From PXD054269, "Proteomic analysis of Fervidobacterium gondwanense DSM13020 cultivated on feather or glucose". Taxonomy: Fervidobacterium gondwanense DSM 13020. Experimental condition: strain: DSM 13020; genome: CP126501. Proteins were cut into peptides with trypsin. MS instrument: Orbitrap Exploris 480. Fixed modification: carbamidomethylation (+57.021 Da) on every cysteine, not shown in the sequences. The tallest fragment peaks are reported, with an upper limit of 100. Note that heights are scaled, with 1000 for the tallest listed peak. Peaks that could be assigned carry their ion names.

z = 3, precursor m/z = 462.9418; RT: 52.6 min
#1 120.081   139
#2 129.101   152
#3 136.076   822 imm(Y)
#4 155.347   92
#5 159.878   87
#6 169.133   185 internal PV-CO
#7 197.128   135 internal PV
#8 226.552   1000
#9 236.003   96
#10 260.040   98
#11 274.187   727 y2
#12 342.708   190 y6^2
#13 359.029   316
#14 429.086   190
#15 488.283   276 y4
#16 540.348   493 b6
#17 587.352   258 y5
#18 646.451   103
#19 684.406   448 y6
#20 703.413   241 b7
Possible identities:
* KGVLAAYPVVDVR (90%)
Mods: none
Intensity explained: 62%
Backbone bonds with an ion: 5 of 12
Organism: Fervidobacterium gondwanense
Order taken from the database: K1-A6, V10-D11, V12-R13